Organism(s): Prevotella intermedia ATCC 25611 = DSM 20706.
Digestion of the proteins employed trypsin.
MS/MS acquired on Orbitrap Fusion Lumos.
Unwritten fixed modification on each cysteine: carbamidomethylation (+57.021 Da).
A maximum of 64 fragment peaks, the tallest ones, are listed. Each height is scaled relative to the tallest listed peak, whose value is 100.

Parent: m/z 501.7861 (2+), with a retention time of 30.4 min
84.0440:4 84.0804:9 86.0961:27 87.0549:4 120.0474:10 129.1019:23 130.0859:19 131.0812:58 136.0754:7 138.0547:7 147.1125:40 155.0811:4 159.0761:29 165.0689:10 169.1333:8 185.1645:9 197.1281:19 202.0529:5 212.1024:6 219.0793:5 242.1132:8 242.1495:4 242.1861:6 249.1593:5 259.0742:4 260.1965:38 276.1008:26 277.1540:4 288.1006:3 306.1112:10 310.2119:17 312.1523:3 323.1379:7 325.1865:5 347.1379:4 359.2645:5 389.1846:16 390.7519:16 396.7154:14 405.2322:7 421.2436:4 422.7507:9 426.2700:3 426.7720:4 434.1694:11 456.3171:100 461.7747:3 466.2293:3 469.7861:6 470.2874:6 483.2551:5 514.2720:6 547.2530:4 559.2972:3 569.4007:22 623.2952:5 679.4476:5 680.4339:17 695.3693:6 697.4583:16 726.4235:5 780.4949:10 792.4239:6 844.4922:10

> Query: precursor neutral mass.
The calculation (m/z − 1.00728) × 2 returns 1001.558 Da.

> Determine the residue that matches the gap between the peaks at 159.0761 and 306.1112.
The observed gap, 147.0351, agrees with the residue mass of methionine (M) with oxidation, 147.0354.

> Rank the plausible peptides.
SAM(ox)QIPVLK
Reliability: near certain, 99%
Could also be: none in contention

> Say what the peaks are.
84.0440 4 Q-NH3 immonium
84.0804 9 K-NH3 immonium
86.0961 27 L/I immonium
87.0549 4 ?
120.0474 10 ?
129.1019 23 y1-H2O
130.0859 19 y1-NH3
131.0812 58 a2
136.0754 7 ?
138.0547 7 ?
147.1125 40 y1
155.0811 4 ?
159.0761 29 b2
165.0689 10 ?
169.1333 8 internal-PV-CO
185.1645 9 ?
197.1281 19 internal-PV
202.0529 5 ?
212.1024 6 ?
219.0793 5 internal-AM(ox)
242.1132 8 b3-CH4SO
242.1495 4 internal-QI
242.1861 6 y2-H2O
249.1593 5 ?
259.0742 4 ?
260.1965 38 y2
276.1008 26 internal-M(ox)Q
277.1540 4 ?
288.1006 3 b3-H2O
306.1112 10 b3
310.2119 17 internal-IPV
312.1523 3 ?
323.1379 7 ?
325.1865 5 ?
347.1379 4 internal-AM(ox)Q
359.2645 5 y3
389.1846 16 internal-M(ox)QI
390.7519 16 y7-CH4SO^2
396.7154 14 ?
405.2322 7 ?
421.2436 4 ?
422.7507 9 y7^2
426.2700 3 ?
426.7720 4 ?
434.1694 11 b4
456.3171 100 y4
461.7747 3 ?
466.2293 3 ?
469.7861 6 parent-CH4SO^2
470.2874 6 parent-CH4SO^2 iso1
483.2551 5 b5-CH4SO
514.2720 6 ?
547.2530 4 b5
559.2972 3 ?
569.4007 22 y5
623.2952 5 ?
679.4476 5 ?
680.4339 17 y6-NH3
695.3693 6 ?
697.4583 16 y6
726.4235 5 ?
780.4949 10 y7-CH4SO
792.4239 6 ?
844.4922 10 y7

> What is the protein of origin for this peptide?
Large ribosomal subunit protein uL5 (rplE, A0A0H5B2S4), residues 26 to 34.

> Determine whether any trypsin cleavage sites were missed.
No.

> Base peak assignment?
At m/z 456.3171 the ion is y4, which denotes the last 4 residues (PVLK), charge 1+.